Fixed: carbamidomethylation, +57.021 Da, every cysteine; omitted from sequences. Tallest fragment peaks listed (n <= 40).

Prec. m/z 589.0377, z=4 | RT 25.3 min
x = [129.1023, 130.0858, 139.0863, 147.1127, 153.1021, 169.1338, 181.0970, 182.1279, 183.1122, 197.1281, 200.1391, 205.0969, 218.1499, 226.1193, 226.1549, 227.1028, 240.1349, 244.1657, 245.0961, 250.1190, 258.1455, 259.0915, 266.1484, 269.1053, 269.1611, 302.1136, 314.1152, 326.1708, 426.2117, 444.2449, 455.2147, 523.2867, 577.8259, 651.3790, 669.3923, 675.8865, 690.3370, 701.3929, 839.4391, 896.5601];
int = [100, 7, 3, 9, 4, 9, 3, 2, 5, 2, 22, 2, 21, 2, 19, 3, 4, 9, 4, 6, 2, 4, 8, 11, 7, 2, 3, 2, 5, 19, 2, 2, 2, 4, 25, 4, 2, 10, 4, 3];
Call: AKS(ph)PM(ox)PKS(ph)PVEEVKPKPEAK
Certainty: very likely, 90%
Mods: phosphorylation on S3, oxidation on M5 and phosphorylation on S8 | Monoisotopic mass: 2352.1202 Da | Error: +0.7 ppm | Source protein: Neurofilament medium polypeptide (Nefm, P08553) | Measured neutral mass: 2352.122 Da | Order taken from the database: A1-K2, S3-S8, P9-V10, V13-K14, P15-K16, P17-E18
Interpreted peaks: 147.1127 (y1) | 218.1499 (y2) | 444.2449 (y4) | 669.3923 (y6) | 896.5601 (y8) | 577.8259 (y10^2+) | 675.8865 (y12^2+) | 200.1391 (b2) | 129.1023 (y1-18) | 130.0858 (y1-17) | 651.3790 (y6-18) | 182.1279 (b2-18) | 183.1122 (b2-17) | 269.1611 (b3-98) | 326.1708 (int(PVE)) | 455.2147 (int(PVEE)) | 523.2867 (int(PKPEA))

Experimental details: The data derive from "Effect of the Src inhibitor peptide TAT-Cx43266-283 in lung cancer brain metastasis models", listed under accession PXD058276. Species: Mus musculus. The sample: extract: phosphopeptides (titanium dioxide enrichment). The proteins were cleaved with trypsin. Tandem mass spectra were obtained on Q Exactive.